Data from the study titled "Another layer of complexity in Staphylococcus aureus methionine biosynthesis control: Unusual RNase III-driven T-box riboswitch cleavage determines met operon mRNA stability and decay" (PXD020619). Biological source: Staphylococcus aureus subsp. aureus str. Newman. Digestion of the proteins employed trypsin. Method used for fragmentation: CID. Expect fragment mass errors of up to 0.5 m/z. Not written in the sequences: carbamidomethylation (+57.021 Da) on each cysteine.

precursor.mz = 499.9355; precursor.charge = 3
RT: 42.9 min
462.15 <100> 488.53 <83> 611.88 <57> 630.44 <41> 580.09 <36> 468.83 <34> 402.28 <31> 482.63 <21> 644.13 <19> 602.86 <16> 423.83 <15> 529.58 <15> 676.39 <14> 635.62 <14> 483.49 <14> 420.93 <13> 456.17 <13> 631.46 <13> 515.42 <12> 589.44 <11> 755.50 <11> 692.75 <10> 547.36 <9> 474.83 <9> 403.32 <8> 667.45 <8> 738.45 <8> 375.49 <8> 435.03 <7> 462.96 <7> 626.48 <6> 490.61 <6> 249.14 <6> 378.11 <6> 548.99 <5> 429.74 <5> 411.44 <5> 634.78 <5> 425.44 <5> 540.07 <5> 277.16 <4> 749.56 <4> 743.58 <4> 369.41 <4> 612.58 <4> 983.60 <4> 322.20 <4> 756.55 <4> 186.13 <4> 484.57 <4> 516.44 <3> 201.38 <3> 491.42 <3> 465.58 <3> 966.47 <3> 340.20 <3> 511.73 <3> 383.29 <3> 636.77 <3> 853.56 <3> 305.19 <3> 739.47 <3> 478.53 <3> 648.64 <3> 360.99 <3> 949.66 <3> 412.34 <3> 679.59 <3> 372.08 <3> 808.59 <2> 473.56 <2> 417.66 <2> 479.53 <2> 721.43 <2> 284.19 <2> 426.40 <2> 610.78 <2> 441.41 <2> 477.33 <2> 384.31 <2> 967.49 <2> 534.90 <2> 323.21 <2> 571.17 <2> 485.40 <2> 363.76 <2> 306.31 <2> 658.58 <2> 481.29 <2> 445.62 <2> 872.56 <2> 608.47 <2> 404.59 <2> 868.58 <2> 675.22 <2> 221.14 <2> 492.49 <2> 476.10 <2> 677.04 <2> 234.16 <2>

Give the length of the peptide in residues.
A total of 14 residues.

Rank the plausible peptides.
NPQTGKEIDIPASK, confident

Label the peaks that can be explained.
305.19 y3 | 340.20 b3 | 402.28 y4 | 403.32 y4 isotope | 441.41 b4 | 462.15 y13 3+ | 515.42 y5 | 516.44 y5 isotope | 529.58 y10 2+ | 580.09 y11 2+ | 626.48 b6 | 630.44 y6 | 631.46 y6 isotope | 644.13 y12 2+ | 676.39 b13 2+ | 692.75 y13 2+ | 743.58 y7 | 755.50 b7 | 756.55 b7 isotope | 872.56 y8 | 983.60 b9

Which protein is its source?
DNA-binding protein HU (hup, Q99U17), residues 62 to 75.

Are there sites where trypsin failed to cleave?
The peptide has 1, after K6.